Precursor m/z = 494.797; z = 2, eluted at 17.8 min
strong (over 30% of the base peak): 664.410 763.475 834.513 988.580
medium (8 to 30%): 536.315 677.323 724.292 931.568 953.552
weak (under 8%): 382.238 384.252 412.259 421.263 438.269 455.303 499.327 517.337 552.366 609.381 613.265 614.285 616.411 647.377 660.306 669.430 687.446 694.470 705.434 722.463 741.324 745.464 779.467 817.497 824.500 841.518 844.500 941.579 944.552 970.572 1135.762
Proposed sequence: GPAVKRITF, very high, 99%
PTMs: none; Elemental formula: C46H77N13O11; Theoretical neutral mass: 987.5866 Da; Matched intensity: 77%; Cleavages seen: 8 of 8; Measured neutral mass: 987.579 Da
Explained peaks: 382.24: y6(2+) | 412.26: b8(2+) | 455.30: int. AVKR | 499.33: int. KRIT | 536.32: y4 | 552.37: int. PAVKR | 609.38: b6 | 647.38: y5-NH3 | 664.41: y5 | 694.47: a7 | 705.43: b7-NH3 | 722.46: b7 | 745.46: y6-H2O | 763.48: y6 | 834.51: y7 | 931.57: y8 | 988.58: precursor

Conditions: The sample under study is from Homo sapiens. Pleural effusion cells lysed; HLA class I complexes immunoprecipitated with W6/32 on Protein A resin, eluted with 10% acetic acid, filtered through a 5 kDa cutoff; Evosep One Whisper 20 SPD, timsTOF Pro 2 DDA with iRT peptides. Experimental condition: material: pleural effusion cells; clinical group: epithelioid malignant pleural mesothelioma; extract: HLA class I peptides (W6/32 immunoprecipitation). Measurement was carried out with no protease digestion. For these measurements the instrument was Bruker Daltonics timsTOF series.